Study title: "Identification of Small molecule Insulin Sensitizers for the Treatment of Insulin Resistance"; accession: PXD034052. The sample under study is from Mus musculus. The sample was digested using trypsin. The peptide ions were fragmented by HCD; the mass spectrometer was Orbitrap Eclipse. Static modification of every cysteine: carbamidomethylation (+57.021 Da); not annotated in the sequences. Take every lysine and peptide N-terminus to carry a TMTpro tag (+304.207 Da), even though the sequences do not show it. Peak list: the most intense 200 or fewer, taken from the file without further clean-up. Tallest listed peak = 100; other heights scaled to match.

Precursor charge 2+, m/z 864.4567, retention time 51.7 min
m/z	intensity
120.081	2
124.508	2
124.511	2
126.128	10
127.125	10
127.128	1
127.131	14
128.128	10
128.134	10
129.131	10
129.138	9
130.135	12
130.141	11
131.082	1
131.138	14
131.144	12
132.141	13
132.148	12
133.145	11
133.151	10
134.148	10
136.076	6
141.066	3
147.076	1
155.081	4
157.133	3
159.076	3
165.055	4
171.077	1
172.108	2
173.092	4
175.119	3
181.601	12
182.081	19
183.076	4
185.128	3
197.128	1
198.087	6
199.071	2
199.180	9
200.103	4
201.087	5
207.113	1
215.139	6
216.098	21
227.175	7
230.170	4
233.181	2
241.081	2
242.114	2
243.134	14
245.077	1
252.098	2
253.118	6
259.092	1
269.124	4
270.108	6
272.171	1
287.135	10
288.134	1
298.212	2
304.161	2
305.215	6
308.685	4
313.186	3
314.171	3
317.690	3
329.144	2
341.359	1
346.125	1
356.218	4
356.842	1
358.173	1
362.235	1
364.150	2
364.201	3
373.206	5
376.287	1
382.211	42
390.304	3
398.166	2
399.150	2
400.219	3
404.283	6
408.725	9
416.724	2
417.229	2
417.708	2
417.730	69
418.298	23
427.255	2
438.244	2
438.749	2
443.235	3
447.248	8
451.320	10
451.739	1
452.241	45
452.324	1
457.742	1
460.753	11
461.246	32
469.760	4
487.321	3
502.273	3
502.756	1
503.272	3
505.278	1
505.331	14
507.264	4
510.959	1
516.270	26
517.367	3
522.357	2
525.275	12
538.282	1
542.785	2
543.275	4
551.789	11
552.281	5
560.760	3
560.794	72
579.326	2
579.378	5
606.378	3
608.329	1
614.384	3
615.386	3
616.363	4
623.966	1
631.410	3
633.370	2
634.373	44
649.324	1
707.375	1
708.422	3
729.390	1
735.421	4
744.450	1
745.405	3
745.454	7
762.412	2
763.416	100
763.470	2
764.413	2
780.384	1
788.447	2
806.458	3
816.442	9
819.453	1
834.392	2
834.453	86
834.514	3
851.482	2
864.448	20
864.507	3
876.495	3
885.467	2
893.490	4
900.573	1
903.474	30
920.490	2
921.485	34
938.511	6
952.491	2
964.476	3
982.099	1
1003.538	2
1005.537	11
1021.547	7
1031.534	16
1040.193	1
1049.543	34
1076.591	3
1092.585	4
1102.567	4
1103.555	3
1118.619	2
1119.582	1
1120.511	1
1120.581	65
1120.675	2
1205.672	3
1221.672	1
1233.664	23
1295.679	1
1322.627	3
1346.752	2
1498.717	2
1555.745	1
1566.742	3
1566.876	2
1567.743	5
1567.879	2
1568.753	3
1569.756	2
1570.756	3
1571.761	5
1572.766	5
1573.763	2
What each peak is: 182.08 = y_1; 253.12 = y_2; 608.33 = y_5; 418.30 = b_1; 505.33 = b_2; 634.37 = b_3; 763.42 = b_4; 834.45 = b_5; 921.49 = b_6; 1049.54 = b_7; 1120.58 = b_8; 1233.66 = b_9; 1346.75 = b_10; 364.15 = y_3-H2O; 487.32 = b_2-H2O; 616.36 = b_3-H2O; 745.41 = b_4-H2O; 816.44 = b_5-H2O; 903.47 = b_6-H2O; 1031.53 = b_7-H2O; 1102.57 = b_8-H2O; 1103.56 = b_8-NH3; 390.30 = a_1; 606.38 = a_3; 735.42 = a_4; 806.46 = a_5; 893.49 = a_6; 1021.55 = a_7; 1092.59 = a_8; 1205.67 = a_9; 131.08 = internal AS-CO; 141.07 = internal AS-H2O; 157.13 = internal AL-CO; 159.08 = internal AS; 172.11 = internal QA-CO; 173.09 = internal EA-CO; 183.08 = internal EA-H2O; 185.13 = internal AL; 198.09 = internal SQ-H2O; 199.18 = internal LI-CO; 200.10 = internal QA; 201.09 = internal EA; 215.14 = internal IE-CO; 216.10 = internal SQ; 227.18 = internal LI; 241.08 = internal EE-H2O; 243.13 = internal IE; 259.09 = internal EE; 269.12 = internal ASQ-H2O; 287.14 = internal ASQ; 298.21 = internal ALI; 313.19 = internal QAL; 314.17 = internal IEA; 346.13 = internal SEE; 356.22 = internal LIE; 358.17 = internal ASQA; 400.22 = internal SQAL; 427.26 = internal ALIE; 136.08 = imm(Y); 305.22 = intact tag; 126.13 = reporter ion; 127.13 = reporter ion; 127.13 = reporter ion; 127.13 = reporter ion; 128.13 = reporter ion; 128.13 = reporter ion; 129.13 = reporter ion; 129.14 = reporter ion; 130.14 = reporter ion; 130.14 = reporter ion; 131.14 = reporter ion; 131.14 = reporter ion; 132.14 = reporter ion; 132.15 = reporter ion; 133.15 = reporter ion; 133.15 = reporter ion; 134.15 = reporter ion; 764.41 = b_4 isotope
Peptide candidates:
1. LSEEASQALIEAY, probability 99%
Formula: C70[13C]7H123N15[15N]2O27
Monoisotopic mass: 1726.8950 Da
Share of listed intensity explained: 58%
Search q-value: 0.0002
Specificity: one end was not made by the enzyme